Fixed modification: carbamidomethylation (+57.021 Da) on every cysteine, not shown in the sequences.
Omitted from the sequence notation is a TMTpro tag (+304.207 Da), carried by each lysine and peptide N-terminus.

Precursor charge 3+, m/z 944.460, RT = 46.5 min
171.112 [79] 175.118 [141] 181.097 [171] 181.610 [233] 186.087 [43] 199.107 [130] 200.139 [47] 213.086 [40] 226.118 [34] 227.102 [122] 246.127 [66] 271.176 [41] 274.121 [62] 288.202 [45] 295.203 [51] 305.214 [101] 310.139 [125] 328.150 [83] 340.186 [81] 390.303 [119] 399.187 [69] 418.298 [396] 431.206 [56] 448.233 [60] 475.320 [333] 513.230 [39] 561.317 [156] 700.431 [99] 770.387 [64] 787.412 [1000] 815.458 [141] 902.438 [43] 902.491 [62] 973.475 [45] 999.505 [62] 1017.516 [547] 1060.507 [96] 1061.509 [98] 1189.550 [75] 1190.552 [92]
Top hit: LGPQDSDPTEANLESADPELCIR, 0.99
PTMs: only the fixed ones; Elemental formula: C112[13C]7H192N30[15N]2O45S; Cleavages seen: 15 of 22; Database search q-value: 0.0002; Taxon: Homo sapiens; Order taken from the database: P3-Q4, P8-L13, P18-E19
Marked peaks:
mz,ion
171.112,internal-PT-CO
175.118,y1
181.097,internal-PT-H2O
186.087,internal-AN
199.107,internal-PT
213.086,internal-DP
226.118,internal-PQ
227.102,internal-PE
246.127,internal-LC-CO
271.176,y2-NH3
274.121,internal-LC
288.202,y2
305.214,intact tag
310.139,internal-PTE-H2O
328.150,internal-PTE
340.186,internal-PEL
390.303,a1
399.187,internal-PTEA
418.298,b1
431.206,y3-NH3
448.233,y3
475.320,b2
513.230,internal-PTEAN
561.317,y4
700.431,b4
770.387,y6-NH3
787.412,y6
815.458,b5
902.438,y7
902.491,b6
973.475,y8
999.505,b7-H2O
1017.516,b7
1060.507,y9
1061.509,y9 isotope
1189.550,y10
1190.552,y10 isotope

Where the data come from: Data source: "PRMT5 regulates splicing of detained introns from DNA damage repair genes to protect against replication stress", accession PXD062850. Species sampled: Homo sapiens. Proteolysis was carried out with trypsin. The instrument in this experiment was Orbitrap Eclipse; ions were fragmented by HCD.